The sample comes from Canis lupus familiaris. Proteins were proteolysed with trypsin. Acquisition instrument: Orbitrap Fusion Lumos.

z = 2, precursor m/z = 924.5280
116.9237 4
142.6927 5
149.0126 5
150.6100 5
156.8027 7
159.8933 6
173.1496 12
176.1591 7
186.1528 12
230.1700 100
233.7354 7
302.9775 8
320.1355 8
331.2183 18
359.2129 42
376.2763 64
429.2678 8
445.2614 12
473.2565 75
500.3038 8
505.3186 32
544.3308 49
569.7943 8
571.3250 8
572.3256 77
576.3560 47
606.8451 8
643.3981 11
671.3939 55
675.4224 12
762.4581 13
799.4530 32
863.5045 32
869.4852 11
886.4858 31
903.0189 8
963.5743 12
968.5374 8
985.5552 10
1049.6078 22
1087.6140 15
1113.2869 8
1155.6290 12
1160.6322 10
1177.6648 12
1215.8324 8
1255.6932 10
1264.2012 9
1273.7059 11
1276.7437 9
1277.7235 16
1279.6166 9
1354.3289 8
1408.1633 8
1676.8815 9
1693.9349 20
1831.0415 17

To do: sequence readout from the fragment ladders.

Precursor m/z = 924.5280, charge = 2+, neutral mass = 1847.041 Da.

y ladder, starting at 19.018 for water plus a proton, read from the C-terminus:
y1 376.2763: +357.2585 = K(+229.16)
y2 505.3186: +129.0423 = E
y3 576.3560: +71.0374 = A
y4 675.4224: +99.0664 = V
y5 762.4581: +87.0357 = S
y6 863.5045: +101.0464 = T
y8 1049.6078: +186.1033 = a gap, perhaps S + V
y9 1177.6648: +128.0570 = Q
y10 1276.7437: +99.0789 = V
What remains between the final y ion and the whole peptide (MH+)? 571.31 = an unassigned stretch

b ions in order from the N-terminus, measured from a proton (1.007):
b1 359.2129: +358.2056 = E with the terminal +229.16
b2 473.2565: +114.0436 = N
b3 572.3256: +99.0691 = V
b4 671.3939: +99.0683 = V
b5 799.4530: +128.0591 = Q
b6 886.4858: +87.0328 = S
b7 985.5552: +99.0694 = V

Matched peptide: (tmt)-ENVVQSVTSVAEK(tmt). Calculated mass: 1847.041 Da.

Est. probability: 99%
Peak annotations:
- 230.17: cleaved tag
- 331.22: a1
- 359.21: b1
- 376.28: y1
- 445.26: a2
- 473.26: b2
- 505.32: y2
- 544.33: a3
- 572.33: b3
- 576.36: y3
- 643.40: a4
- 671.39: b4
- 675.42: y4
- 762.46: y5
- 799.45: b5
- 863.50: y6
- 886.49: b6
- 985.56: b7
- 1049.61: y8
- 1155.63: b9-H2O
- 1160.63: y9-NH3
- 1177.66: y9
- 1276.74: y10